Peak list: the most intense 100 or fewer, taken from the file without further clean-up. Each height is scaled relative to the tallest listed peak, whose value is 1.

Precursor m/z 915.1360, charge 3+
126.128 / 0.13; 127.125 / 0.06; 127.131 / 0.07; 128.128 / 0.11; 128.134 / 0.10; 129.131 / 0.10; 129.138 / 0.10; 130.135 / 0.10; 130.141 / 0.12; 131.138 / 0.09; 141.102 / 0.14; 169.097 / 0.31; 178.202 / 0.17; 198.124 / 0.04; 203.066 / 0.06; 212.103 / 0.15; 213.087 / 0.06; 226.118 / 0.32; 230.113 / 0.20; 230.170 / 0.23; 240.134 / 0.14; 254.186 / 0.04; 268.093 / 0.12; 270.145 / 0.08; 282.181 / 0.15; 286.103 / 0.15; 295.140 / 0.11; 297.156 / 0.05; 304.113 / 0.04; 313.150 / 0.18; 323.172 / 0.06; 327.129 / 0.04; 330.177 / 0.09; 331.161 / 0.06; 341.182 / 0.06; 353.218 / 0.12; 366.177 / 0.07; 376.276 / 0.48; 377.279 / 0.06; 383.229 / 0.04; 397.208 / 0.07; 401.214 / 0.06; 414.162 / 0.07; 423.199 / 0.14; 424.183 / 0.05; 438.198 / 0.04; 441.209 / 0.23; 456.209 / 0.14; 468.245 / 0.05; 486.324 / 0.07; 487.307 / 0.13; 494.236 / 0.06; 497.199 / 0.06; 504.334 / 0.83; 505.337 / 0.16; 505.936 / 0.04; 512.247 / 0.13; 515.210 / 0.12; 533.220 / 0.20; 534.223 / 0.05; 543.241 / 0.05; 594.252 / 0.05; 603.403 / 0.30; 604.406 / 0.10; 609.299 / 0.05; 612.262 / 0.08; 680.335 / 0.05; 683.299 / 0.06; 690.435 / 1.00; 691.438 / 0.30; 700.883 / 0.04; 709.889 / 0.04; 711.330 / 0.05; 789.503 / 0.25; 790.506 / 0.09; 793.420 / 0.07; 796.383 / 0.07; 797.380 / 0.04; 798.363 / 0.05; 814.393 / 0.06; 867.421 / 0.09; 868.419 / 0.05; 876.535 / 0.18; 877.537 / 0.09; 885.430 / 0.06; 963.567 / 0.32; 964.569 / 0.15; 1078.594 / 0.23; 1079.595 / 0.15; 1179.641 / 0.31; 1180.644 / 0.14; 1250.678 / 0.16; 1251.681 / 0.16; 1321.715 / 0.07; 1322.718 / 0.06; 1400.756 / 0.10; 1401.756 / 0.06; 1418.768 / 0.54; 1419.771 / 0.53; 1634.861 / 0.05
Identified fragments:
376.276	y1
504.334	y2
603.403	y3
690.435	y4
789.503	y5
876.535	y6
963.567	y7
1078.594	y8
1179.641	y9
1250.678	y10
1321.715	y11
1418.768	y12
709.889	y12++
203.066	b2
304.113	b3
533.220	b5
814.393	b8
885.430	b9
486.324	y2-H2O
487.307	y2-NH3
1400.756	y12-H2O
700.883	y12-H2O++
286.103	b3-H2O
414.162	b4-H2O
515.210	b5-H2O
612.262	b6-H2O
683.299	b7-H2O
796.383	b8-H2O
867.421	b9-H2O
141.102	PA-CO internal
169.097	PA internal
198.124	PQ-CO internal
212.103	TQ-H2O internal
226.118	PQ internal
230.113	TQ internal
240.134	PAA internal
270.145	TPA internal
282.181	PAI internal
295.140	PQS-H2O internal
297.156	APQ internal
313.150	PQS internal
331.161	TQT internal
341.182	PAAT internal
353.218	PAIA internal
383.229	TPAI internal
441.209	PQSQ internal
456.209	PAATD internal
543.241	PAATDS internal
609.299	PQSQPA internal
230.170	whole tag
126.128	tag reporter
127.125	tag reporter
127.131	tag reporter
128.128	tag reporter
128.134	tag reporter
129.131	tag reporter
129.138	tag reporter
130.135	tag reporter
130.141	tag reporter
131.138	tag reporter
377.279	y1 isotope
505.337	y2 isotope
534.223	b5 isotope
604.406	y3 isotope
691.438	y4 isotope
790.506	y5 isotope
797.380	b8-H2O isotope
868.419	b9-H2O isotope
877.537	y6 isotope
964.569	y7 isotope
1079.595	y8 isotope
1180.644	y9 isotope
1251.681	y10 isotope
1322.718	y11 isotope
1401.756	y12-H2O isotope
1419.771	y12 isotope
Sequence: DSTQTPAIAPQSQPAATDSSVSVQK(tmt) 0.99
PTMs: a TMT 6/10/11-plex tag on K25 | Explained intensity: 88% | Neutral mass: 2742.386 Da

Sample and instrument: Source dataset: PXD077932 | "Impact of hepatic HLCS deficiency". The sample analysed here came from Mus musculus. Experimental condition: run type: fraction series; material: liver; genotype: Hlcs floxed; time: 24 h fasted; tmt mix: eGFP-injected control and iCre-injected Hlcs liver knockout; fraction: 10. The digest was prepared with trypsin. MS2 spectra: HCD, acquired on Orbitrap Fusion Lumos.